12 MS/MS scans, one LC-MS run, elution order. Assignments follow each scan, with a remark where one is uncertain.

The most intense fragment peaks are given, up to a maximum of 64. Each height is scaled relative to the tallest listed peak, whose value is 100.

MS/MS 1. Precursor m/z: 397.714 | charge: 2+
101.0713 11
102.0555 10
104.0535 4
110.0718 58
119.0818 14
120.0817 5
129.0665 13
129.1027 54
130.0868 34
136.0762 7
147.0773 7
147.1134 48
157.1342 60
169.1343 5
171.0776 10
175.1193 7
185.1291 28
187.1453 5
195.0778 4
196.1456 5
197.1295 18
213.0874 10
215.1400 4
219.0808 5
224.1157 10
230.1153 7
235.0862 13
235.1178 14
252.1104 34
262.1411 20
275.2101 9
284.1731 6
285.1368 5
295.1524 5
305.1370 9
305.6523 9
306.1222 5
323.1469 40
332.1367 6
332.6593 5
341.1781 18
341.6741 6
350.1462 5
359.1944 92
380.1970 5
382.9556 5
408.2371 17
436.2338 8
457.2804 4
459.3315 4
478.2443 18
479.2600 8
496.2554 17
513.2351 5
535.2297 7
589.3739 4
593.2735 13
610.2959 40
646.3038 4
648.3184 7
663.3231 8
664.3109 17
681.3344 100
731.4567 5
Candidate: LANHPDK
Match probability: 99%
PTMs: none
Chemical formula: C34H55N11O11
Calculated monoisotopic mass: 793.4083 Da
From protein: Mitochondrial import inner membrane translocase subunit TIM14 (PAM18, Q07914)
Precursor neutral mass: 793.413 Da
Peptide ends: one end was not made by the enzyme
Peak annotations:
  681.3344 y6
  359.1944 y3
  157.1342 a2
  110.0718 Imm-H
  129.1027 y1-H2O
  147.1134 y1
  323.1469 internal ANH
  610.2959 y5
  130.0868 y1-NH3
  252.1104 internal NH
  185.1291 b2
  262.1411 y2
  478.2443 y4-H2O
  664.3109 y6-NH3
  496.2554 y4
  408.2371 a4
  235.1178 internal HP
  593.2735 y5-NH3
  224.1157 internal NH-CO
  213.0874 internal PD
  305.6523 y5²⁺
  436.2338 b4
  663.3231 y6-H2O
  648.3184 b6
  332.6593 y6-NH3²⁺
  350.1462 internal HPD

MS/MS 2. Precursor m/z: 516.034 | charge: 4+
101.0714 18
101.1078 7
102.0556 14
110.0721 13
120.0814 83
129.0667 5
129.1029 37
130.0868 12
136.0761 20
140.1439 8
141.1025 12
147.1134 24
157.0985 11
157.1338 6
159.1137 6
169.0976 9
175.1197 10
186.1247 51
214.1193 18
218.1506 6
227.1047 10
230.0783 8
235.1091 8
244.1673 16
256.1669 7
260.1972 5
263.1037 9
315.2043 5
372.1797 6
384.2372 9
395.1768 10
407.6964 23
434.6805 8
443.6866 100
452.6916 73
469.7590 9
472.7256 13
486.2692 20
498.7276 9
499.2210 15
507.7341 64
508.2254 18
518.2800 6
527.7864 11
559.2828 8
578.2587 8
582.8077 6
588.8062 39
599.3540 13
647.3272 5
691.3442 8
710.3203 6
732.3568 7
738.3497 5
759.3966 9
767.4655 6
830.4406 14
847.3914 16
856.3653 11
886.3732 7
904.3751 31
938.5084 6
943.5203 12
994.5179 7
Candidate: KERPGLQEPEEPEILAPK picked at isotope +1
Match probability: 90%
PTMs: none
Chemical formula: C91H150N24O30
Calculated monoisotopic mass: 2059.0950 Da
From protein: Uncharacterized protein YLR283W, mitochondrial (YLR283W, Q05867)
Precursor neutral mass: 2060.107 Da (M+1 peak)
Peak annotations:
  129.1029 y1-H2O
  147.1134 y1
  101.0714 Imm-Q
  244.1673 y2
  102.0556 Imm-E
  130.0868 y1-NH3
  384.2372 y7²⁺
  469.7590 b8²⁺
  101.1078 a1
  938.5084 b8
  582.8077 b10²⁺
  518.2800 b9²⁺
  767.4655 y7
  647.3272 b11²⁺
  315.2043 y3

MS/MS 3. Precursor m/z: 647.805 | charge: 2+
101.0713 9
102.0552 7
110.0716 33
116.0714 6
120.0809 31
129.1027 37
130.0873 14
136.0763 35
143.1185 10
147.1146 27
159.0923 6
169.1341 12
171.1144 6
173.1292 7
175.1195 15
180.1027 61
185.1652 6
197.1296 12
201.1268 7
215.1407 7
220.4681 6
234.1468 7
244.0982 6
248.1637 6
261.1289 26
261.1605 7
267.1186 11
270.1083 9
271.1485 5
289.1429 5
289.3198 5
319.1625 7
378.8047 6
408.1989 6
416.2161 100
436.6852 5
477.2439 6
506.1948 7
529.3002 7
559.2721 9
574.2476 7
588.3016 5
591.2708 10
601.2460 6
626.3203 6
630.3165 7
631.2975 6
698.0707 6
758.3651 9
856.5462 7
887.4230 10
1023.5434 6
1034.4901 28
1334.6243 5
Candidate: IM(ox)FEN(deam)NIPGDK
Match probability: 65%
Other possibilities: IM(ox)FENN(deam)IPGDK, 30%
The fragments leave the site open.
From protein: Small ribosomal subunit protein bS21m (MRP21, P38175)
Precursor neutral mass: 1293.595 Da
Peak annotations for the first candidate:
  416.2161 y4
  129.1027 y1-H2O
  120.0809 Imm-F
  1034.4901 y9
  147.1146 y1
  261.1289 b2
  130.0873 y1-NH3
  197.1296 b2-CH4SO
  887.4230 y8
  591.2708 y10²⁺
  758.3651 y7
  270.1083 internal PGD
  506.1948 internal FEN(deam)N
  529.3002 y5
  319.1625 y3
  102.0552 Imm-E
  626.3203 y6-NH3
  408.1989 b3

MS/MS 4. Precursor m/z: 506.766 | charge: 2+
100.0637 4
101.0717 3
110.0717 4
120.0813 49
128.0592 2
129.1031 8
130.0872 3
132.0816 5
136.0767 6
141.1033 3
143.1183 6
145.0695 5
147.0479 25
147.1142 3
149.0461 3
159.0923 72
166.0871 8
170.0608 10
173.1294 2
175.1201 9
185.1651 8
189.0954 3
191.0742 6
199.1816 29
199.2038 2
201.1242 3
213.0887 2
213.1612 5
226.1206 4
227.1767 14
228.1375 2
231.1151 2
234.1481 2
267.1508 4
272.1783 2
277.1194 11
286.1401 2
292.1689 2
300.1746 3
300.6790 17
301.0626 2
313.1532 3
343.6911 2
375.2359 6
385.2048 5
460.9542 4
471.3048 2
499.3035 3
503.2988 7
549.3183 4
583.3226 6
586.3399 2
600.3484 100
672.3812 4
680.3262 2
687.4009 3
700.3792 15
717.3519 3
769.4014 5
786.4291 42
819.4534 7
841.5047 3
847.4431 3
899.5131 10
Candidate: RQTISNFF
Match probability: 35%
Precursor neutral mass: 1011.517 Da
Peak annotations:
  120.0813 Imm-F
  700.3792 b6
  166.0871 y1
  819.4534 a7
  672.3812 a6
  313.1532 y2
  847.4431 b7
  499.3035 b4
  101.0717 Imm-Q
  586.3399 b5
  471.3048 a4

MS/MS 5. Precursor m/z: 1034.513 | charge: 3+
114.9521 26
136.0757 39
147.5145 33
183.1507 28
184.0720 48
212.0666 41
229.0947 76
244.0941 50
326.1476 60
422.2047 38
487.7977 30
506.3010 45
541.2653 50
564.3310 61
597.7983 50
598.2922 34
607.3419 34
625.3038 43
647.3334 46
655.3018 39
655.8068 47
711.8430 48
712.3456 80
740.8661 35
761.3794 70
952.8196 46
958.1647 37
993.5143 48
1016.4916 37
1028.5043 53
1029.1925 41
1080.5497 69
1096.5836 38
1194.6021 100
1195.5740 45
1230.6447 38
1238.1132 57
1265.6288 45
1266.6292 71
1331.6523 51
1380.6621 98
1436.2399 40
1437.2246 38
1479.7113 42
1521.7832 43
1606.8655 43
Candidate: NNPLWNPSRDDLVVVDAN(deam)SGGSLDRFNK picked at isotope +1
Match probability: 80%
Other possibilities: NNPLWNPSRDDLVVVDANSGGSLDRFNK picked at isotope +2, 10%
Either deamidation, or the instrument picked a heavier isotope.
From protein: Large ribosomal subunit protein bL31m (MRPL36, P36531)
Precursor neutral mass: 3100.517 Da (M+1 peak)
Peak annotations for the first candidate:
  712.3456 b12²⁺ isotope
  229.0947 b2
  761.3794 b13²⁺
  1080.5497 y10
  564.3310 y4
  326.1476 b3
  1028.5043 precursor-NH3³⁺
  1331.6523 y24²⁺
  711.8430 b12²⁺
  993.5143 y9
  655.8068 b11²⁺ isotope
  1195.5740 y11
  212.0666 b2-NH3
  655.3018 b11²⁺
  422.2047 b4-NH3
  740.8661 y14²⁺
  598.2922 y11²⁺

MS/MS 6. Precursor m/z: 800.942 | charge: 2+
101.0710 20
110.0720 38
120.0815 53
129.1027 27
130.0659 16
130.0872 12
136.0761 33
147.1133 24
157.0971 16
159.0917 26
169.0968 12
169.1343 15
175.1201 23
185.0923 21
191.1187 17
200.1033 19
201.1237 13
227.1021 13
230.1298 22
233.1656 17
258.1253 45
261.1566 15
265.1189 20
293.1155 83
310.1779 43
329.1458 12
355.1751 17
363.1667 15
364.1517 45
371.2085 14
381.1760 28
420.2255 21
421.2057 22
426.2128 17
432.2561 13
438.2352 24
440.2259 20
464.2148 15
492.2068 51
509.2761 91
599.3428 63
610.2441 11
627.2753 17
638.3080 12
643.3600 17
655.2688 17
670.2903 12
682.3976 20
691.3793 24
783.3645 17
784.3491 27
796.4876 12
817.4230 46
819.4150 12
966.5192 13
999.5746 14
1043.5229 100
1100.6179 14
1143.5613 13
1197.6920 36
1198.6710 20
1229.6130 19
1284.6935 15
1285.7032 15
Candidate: FAPSPTGFLHLGSLR picked at isotope +1
Match probability: 99%
PTMs: none
Chemical formula: C75H114N20O19
Calculated monoisotopic mass: 1598.8569 Da
From protein: Glutamate--tRNA ligase, mitochondrial (MSE1, P48525)
Precursor neutral mass: 1599.869 Da (M+1 peak)
Peak annotations:
  599.3428 y11²⁺
  120.0815 Imm-F
  110.0720 Imm-H
  1197.6920 y11
  691.3793 y13²⁺
  175.1201 y1
  682.3976 y6
  191.1187 a2
  1285.7032 y12 isotope
  1284.6935 y12
  1100.6179 y10
  999.5746 y9
  432.2561 y4

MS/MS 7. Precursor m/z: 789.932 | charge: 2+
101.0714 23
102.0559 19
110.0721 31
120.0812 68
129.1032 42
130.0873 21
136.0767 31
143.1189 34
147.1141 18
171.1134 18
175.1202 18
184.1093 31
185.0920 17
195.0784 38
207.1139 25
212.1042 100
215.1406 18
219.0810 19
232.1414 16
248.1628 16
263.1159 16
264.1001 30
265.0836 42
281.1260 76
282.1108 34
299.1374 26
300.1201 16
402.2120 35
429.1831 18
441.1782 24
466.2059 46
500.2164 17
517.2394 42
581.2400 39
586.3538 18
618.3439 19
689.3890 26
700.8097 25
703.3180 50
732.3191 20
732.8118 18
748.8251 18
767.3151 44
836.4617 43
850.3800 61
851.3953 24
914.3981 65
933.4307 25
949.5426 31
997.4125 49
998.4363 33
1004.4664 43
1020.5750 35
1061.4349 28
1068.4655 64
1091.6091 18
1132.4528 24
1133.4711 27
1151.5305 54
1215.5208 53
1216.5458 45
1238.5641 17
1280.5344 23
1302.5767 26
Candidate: GISETAAIFAGVDVTK
Match probability: 90%
PTMs: none
Chemical formula: C70H115N17O24
Calculated monoisotopic mass: 1577.8301 Da
From protein: Succinate dehydrogenase [ubiquinone] flavoprotein subunit, mitochondrial (SDH1, Q00711)
Precursor neutral mass: 1577.849 Da
Peptide ends: one end was not made by the enzyme
Peak annotations:
  120.0812 Imm-F
  836.4617 y8
  129.1032 y1-H2O
  1020.5750 y10
  143.1189 a2
  949.5426 y9
  689.3890 y7
  130.0873 y1-NH3
  102.0559 Imm-E
  618.3439 y6
  171.1134 b2
  147.1141 y1
  1091.6091 y11
  248.1628 y2

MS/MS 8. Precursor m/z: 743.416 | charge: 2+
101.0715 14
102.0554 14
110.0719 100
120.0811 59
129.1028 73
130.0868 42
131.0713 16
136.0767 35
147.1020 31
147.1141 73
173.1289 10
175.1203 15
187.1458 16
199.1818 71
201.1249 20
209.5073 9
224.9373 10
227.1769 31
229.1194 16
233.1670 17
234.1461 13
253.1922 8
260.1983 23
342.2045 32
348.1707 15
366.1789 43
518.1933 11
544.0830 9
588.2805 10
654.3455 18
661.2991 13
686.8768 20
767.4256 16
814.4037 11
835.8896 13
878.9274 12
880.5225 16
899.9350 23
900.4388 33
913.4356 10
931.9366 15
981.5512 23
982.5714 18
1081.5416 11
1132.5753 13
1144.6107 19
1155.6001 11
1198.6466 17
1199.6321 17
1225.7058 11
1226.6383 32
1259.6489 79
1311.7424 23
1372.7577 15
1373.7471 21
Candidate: ILDYTIIEATAIK + a sodium ion in place of a proton (+21.982 Da) (site open)
Match probability: 90%
From protein: Acetyl-CoA hydrolase (ACH1, P32316)
Precursor neutral mass: 1484.817 Da
Peak annotations:
  1259.6489 y11
  147.1141 y1
  129.1028 y1-H2O
  199.1818 a2
  130.0868 y1-NH3
  136.0767 Imm-Y
  342.2045 b3
  1226.6383 b11
  227.1769 b2
  981.5512 y9
  260.1983 y2
  686.8768 y12²⁺
  201.1249 internal LD-CO
  1144.6107 y10
  654.3455 y6
  1198.6466 a11
  229.1194 internal LD
  767.4256 y7
  880.5225 y8
  1372.7577 y12
  1155.6001 b10

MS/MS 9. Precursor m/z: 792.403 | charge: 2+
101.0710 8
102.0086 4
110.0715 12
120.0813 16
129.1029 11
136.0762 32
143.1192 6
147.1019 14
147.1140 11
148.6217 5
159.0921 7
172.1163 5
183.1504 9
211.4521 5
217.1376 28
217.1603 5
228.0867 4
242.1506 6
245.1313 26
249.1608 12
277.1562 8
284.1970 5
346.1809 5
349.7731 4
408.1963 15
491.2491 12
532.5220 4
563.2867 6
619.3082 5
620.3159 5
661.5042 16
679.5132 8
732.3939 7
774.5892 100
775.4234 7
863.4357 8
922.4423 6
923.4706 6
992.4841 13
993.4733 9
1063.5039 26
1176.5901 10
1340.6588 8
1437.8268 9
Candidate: MLYIAEMLQTQDK
Match probability: 90%
PTMs: none
Chemical formula: C69H114N16O22S2
Calculated monoisotopic mass: 1582.7735 Da
From protein: Succinate--CoA ligase [ADP-forming] subunit alpha, mitochondrial (LSC1, P53598)
Precursor neutral mass: 1582.791 Da
Peptide ends: one end was not made by the enzyme
Peak annotations:
  136.0762 Imm-Y
  217.1376 a2
  1063.5039 y9
  245.1313 b2
  408.1963 b3
  992.4841 y8
  491.2491 y4
  129.1029 y1-H2O
  147.1140 y1
  1176.5901 y10
  863.4357 y7
  101.0710 Imm-Q
  732.3939 y6
  619.3082 y5

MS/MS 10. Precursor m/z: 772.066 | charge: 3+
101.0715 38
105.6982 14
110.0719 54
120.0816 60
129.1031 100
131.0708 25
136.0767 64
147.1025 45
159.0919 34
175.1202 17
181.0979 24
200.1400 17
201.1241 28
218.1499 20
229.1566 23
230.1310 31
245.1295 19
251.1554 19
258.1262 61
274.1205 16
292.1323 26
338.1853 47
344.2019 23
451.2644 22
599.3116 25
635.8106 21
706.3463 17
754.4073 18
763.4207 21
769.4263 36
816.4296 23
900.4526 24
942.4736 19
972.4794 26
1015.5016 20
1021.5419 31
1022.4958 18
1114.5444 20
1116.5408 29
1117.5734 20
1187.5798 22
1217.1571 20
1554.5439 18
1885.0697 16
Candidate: KKDSNSSIVTHAMNDIFLHR picked at isotope +1
Match probability: 30%
Precursor neutral mass: 2313.176 Da (M+1 peak)
Peak annotations:
  129.1031 b2²⁺
  120.0816 Imm-F
  110.0719 Imm-H
  230.1310 b4²⁺
  1116.5408 y9
  599.3116 b11²⁺
  451.2644 internal IVTH
  942.4736 b9-NH3
  175.1202 y1

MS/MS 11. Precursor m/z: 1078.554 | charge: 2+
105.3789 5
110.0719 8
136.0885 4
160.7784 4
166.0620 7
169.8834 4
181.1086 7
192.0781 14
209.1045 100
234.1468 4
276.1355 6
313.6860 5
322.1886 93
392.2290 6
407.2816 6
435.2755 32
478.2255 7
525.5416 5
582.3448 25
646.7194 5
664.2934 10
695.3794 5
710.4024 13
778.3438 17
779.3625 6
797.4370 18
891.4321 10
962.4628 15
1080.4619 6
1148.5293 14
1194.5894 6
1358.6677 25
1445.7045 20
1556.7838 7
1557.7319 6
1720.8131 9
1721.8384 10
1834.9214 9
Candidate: AHILFQSPIADALNWDESK picked at isotope +1
Match probability: 99%
PTMs: none
Chemical formula: C98H147N25O30
Calculated monoisotopic mass: 2154.0746 Da
From protein: Leucine--tRNA ligase, mitochondrial (NAM2, P11325)
Precursor neutral mass: 2155.093 Da (M+1 peak)
Peak annotations:
  209.1045 b2
  322.1886 b3
  435.2755 b4
  1358.6677 y12
  582.3448 b5
  1445.7045 y13
  797.4370 b7
  778.3438 y6
  962.4628 y8
  1148.5293 y10
  710.4024 b6
  891.4321 y7
  664.2934 y5
  1720.8131 y15
  110.0719 Imm-H
  181.1086 a2
  407.2816 a4
  276.1355 internal FQ
  234.1468 y2

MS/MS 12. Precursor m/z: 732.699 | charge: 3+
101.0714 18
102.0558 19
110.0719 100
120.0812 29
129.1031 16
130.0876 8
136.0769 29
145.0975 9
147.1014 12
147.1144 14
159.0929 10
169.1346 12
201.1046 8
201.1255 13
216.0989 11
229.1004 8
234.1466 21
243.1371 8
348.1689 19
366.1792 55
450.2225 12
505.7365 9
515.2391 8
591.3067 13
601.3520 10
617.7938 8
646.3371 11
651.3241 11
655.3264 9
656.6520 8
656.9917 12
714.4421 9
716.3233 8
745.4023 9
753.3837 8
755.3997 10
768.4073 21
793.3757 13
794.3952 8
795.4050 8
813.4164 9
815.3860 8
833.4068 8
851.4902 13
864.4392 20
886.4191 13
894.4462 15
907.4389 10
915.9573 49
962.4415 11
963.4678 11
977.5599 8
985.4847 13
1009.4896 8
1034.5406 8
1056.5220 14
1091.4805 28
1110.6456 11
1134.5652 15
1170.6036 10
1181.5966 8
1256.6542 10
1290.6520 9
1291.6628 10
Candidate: DLHPMAQFSIAVTALESESK, carrying a sodium ion in place of a proton (+21.982 Da) at an undetermined site
Match probability: 40%
Precursor neutral mass: 2195.075 Da
Peak annotations:
  110.0719 Imm-H
  366.1792 b3
  915.9573 y17²⁺
  120.0812 Imm-F
  234.1466 y2
  102.0558 Imm-E
  348.1689 b3-H2O
  101.0714 Imm-Q
  129.1031 y1-H2O
  147.1144 y1
  1056.5220 y10
  793.3757 b7
  985.4847 y9
  201.1255 a2
  886.4191 y8
  450.2225 y4
  1256.6542 y12
  907.4389 y17-NH3²⁺
  505.7365 b9-NH3²⁺
  229.1004 internal PM
  130.0876 y1-NH3

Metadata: The material is from Saccharomyces cerevisiae. The sample: material: mitochondria; genotype: fmp40 deletion; method: Orbitrap Exploris 480, DDA positive mode. Proteins were subjected to digestion with trypsin. Acquired with HCD fragmentation.